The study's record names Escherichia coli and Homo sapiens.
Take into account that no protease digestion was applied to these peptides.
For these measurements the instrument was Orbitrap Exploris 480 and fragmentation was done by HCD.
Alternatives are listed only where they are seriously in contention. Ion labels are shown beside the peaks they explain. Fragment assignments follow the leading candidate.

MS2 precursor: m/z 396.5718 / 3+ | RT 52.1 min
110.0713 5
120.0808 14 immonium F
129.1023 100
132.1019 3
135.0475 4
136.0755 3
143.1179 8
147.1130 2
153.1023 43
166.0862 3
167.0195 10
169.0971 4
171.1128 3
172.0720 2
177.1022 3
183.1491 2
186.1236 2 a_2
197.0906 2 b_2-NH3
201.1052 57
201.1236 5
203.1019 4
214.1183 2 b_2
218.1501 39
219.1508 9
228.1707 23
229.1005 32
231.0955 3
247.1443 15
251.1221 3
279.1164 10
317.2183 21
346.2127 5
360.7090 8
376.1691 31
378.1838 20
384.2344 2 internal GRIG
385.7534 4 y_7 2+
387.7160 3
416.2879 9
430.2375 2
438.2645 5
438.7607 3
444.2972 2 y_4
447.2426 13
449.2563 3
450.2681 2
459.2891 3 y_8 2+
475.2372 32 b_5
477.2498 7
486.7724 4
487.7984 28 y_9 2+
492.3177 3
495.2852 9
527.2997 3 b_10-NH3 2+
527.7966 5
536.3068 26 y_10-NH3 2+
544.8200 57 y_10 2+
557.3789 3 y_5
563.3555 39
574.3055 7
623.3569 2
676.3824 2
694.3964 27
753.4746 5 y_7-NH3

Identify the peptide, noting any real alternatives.
VNGFGRIGRLV (99%)

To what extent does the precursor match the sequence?
From the calculated m/z, 396.5718, an error of +0.1 ppm follows.

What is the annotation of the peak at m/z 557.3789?
The ion at m/z 557.3789 is y_5, corresponding to the last 5 residues (IGRLV), charge 1+.

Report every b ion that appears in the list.
b2 and b5.